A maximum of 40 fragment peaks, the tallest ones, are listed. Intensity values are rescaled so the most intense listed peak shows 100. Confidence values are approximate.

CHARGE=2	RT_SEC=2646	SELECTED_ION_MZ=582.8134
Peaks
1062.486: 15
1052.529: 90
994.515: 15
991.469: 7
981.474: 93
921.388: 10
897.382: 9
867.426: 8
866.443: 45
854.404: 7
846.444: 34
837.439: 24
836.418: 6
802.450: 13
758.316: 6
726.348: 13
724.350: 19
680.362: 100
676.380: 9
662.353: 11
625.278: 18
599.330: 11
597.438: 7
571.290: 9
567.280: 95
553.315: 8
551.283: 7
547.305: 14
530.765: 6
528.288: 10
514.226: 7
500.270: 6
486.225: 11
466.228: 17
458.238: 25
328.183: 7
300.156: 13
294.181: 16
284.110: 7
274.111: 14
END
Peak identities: 328.183 -> b3; 500.270 -> b9-18^2+; 625.278 -> y5; 724.350 -> y6; 802.450 -> b7; 837.439 -> y7
Assignment: VDLLVDFSKE [0.80]; alternatively something unlisted [0.20]
Precursor neutral mass: 1163.612 Da

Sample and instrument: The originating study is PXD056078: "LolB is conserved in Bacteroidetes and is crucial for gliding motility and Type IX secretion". Sample from Flavobacterium johnsoniae. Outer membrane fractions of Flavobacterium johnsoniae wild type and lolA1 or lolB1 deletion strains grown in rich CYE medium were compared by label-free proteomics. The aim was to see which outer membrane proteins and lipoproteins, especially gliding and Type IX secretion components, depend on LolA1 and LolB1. Membranes pelleted by ultracentrifugation, inner membrane solubilized with N-lauroylsarcosine; FASP trypsin digestion; nanoElute2 60 min gradient, C18 25 cm column; timsTOF Pro PASEF; PEAKS label-free quantification. The peptides come from proteins digested with trypsin. The mass spectrometer used for acquisition was timsTOF Pro.